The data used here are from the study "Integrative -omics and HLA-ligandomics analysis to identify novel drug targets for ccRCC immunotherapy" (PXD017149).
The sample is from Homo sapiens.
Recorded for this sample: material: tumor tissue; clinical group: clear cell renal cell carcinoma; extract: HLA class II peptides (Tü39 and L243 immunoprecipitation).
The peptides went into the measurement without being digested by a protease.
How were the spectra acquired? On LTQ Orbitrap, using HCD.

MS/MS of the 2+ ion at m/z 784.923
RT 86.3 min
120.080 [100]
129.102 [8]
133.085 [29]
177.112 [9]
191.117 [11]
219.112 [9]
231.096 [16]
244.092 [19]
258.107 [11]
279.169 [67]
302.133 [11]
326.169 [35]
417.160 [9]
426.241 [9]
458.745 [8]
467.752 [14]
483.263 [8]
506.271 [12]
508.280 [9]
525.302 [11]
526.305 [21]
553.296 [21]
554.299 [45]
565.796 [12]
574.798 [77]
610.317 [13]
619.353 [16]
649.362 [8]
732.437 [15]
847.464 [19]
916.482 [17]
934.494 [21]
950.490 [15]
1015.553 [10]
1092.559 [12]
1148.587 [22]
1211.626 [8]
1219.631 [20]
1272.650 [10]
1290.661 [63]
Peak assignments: {"y2 +FI": 279.169, "b5": 506.271, "b6 +I": 619.353, "b7 +L": 732.437, "b8 +D": 847.464, "b9 +S": 934.494, "b9^2": 467.752, "b11 +VD": 1148.587, "b11^2": 574.798, "b12 +A": 1219.631, "b12^2": 610.317, "b13 +A": 1290.661, "b9-18": 916.482, "b9-18^2": 458.745, "b10-18": 1015.553, "b10-18^2": 508.280, "b11-18^2": 565.796, "b13-18": 1272.650, "int AF-28": 191.117, "int AF": 219.112, "int DAA": 258.107, "int DSV": 302.133, "int DSVD": 417.160, "imm F": 120.080}
Proposed sequence: TPHGIILDSVDAAFI
ID confidence: very high
Modifications: none | Formula: C72H113N17O22 | Calculated mass: 1567.8246 Da | Bonds covered: 8 of 14 | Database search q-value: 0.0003 | Source protein: Hemopexin (HPX, P02790) | Residues whose order the peaks leave open: T1-I5, V10-D11, F14-I15